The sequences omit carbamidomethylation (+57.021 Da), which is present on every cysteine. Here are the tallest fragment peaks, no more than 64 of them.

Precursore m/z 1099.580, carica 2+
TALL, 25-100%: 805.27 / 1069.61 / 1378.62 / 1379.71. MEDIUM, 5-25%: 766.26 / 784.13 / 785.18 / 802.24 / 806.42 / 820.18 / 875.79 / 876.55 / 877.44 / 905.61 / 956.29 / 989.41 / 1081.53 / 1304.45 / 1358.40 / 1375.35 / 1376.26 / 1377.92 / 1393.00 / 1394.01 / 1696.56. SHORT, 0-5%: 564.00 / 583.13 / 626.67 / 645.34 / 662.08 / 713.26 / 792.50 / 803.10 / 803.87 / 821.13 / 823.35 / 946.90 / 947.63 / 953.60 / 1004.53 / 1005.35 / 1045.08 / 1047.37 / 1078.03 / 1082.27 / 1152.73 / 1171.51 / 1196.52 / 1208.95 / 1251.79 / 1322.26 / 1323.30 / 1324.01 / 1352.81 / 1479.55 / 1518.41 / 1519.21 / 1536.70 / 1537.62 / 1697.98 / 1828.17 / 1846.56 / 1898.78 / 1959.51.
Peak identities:
ion	m/z
b(5)	662.08
b(7)-H2O	802.24
b(7)-H2O M+1	803.10
y(7)	805.27
y(7) M+1	806.42
b(7)	820.18
b(7) M+1	821.13
y(8)	876.55
y(8) M+1	877.44
y(16)++	905.61
y(9)	989.41
y(10)	1152.73
b(11)-H2O	1304.45
b(11)	1322.26
b(11) M+1	1323.30
b(12)-H2O	1375.35
y(12)	1378.62
y(12) M+1	1379.71
y(13)	1479.55
y(14)	1536.70
y(14) M+1	1537.62
Likeliest peptide: TWTLCGTPEYLAPEIILSK[Label:13C(6)]
Match probability: 99%
Alternative assignments: none
Mods: a heavy SILAC label on K19; Elemental formula: C95[13C]6H158N22O30S; Monoisotopic mass: 2197.1436 Da; Share of listed intensity explained: 47%; Backbone bonds with an ion: 8 of 18; Neutral mass: 2197.145 Da; Residues the ladder does not order: T1-T3, L4-C5, P8-E9, P13-K19

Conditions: Material from Mus musculus was analysed. The sample: strain: TtT/GF; material: cultured cells; silac mix: vehicle (light) and SB431542 TGFβ receptor I inhibitor (heavy); fraction: fraction 4. enzyme=trypsin. Instrument | LTQ Orbitrap. Expect fragment mass errors of up to 0.5 m/z.